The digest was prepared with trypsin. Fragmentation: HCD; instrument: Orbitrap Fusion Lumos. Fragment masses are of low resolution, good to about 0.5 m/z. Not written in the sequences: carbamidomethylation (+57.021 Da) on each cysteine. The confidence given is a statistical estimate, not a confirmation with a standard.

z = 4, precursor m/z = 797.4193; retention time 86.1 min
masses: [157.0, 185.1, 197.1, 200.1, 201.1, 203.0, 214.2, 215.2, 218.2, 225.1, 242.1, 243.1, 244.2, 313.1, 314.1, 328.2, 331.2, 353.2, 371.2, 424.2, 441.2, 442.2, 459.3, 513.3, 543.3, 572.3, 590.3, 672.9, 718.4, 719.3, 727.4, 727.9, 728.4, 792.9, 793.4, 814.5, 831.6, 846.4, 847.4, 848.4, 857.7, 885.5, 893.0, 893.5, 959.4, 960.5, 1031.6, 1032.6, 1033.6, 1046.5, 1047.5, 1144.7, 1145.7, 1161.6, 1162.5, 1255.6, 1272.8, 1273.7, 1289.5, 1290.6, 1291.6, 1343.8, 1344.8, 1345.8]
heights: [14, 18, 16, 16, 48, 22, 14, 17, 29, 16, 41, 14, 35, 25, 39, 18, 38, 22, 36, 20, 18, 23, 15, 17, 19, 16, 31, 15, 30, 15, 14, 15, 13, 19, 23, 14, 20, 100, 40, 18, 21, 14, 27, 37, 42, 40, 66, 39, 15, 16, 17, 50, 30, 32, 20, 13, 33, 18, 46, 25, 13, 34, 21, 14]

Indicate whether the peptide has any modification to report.
Nope.

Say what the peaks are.
218.2	y2
331.2	y3
459.3	y4
590.3	y5
718.4	y6
831.6	y7
1031.6	y9
1144.7	y10
1272.8	y11
1343.8	y12
857.7	y15^2+
893.0	y16^2+
242.1	b2
371.2	b3
543.3	b5
846.4	b8
959.4	b9
1046.5	b10
1161.6	b11
1289.5	b12
200.1	y2-18
201.1	y2-17
313.1	y3-18
441.2	y4-18
442.2	y4-17
814.5	y7-17
1255.6	y11-17
225.1	b2-17
353.2	b3-18
214.2	a2
572.3	y5-18 or y15^3+
719.3	y6 isotope
847.4	b8 isotope
1032.6	y9 isotope
1145.7	y10 isotope
1162.5	b11 isotope
1273.7	y11 isotope
1290.6	b12 isotope
1344.8	y12 isotope

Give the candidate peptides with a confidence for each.
KLEGDSTDLSDQIAELQAQIAELKMQLAK
Conf.: very high, 99%
Not ruled out: none

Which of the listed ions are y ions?
y2, y3, y4, y5, y6, y7, y9, y10, y11, y12, y15 and y16.

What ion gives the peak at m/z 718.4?
That's y6 at m/z 718.4, in other words the last 6 residues (KMQLAK), charge 1+.